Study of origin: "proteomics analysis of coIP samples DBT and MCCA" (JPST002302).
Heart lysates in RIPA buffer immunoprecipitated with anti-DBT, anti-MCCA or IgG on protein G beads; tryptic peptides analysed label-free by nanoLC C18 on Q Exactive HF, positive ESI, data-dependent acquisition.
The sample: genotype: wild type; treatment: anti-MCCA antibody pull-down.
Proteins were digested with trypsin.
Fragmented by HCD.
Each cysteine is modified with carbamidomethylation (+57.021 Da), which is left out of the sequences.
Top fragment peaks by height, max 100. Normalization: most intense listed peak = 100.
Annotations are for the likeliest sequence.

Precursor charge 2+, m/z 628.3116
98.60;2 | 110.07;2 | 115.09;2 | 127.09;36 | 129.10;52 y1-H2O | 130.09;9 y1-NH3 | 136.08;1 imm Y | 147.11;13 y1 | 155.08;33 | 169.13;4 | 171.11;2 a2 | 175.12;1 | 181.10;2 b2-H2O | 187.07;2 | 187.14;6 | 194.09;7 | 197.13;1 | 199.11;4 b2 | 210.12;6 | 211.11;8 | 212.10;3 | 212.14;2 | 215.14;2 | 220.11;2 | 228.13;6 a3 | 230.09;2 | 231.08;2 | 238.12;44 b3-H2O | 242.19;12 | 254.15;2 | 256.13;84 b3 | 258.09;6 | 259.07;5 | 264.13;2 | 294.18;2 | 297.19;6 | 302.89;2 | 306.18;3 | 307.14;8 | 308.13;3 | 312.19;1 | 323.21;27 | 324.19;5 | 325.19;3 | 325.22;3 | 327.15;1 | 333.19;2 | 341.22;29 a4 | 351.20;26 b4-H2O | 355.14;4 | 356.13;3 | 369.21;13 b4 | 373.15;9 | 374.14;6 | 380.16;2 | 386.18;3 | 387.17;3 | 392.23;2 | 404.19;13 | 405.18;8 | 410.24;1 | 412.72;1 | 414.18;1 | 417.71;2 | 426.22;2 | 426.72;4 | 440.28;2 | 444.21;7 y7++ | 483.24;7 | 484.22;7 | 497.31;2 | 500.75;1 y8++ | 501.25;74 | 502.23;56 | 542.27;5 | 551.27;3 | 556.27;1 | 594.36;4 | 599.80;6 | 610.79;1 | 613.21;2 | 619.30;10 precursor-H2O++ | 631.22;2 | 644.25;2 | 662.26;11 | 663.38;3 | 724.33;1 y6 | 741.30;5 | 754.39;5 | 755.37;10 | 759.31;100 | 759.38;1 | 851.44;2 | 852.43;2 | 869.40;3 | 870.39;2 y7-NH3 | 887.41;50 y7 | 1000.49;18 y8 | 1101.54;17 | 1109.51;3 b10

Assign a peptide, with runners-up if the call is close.
1. PTGLYGYWGNK (strong, 90%)

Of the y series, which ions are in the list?
y1, y6, y7 and y8.

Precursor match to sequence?
The theoretical m/z is 628.3089, which gives an error of +4.2 ppm.

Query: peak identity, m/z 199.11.
At m/z 199.11 the ion is b2, which denotes the first 2 residues (PT), charge 1+.

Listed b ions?
b2, b3, b4 and b10.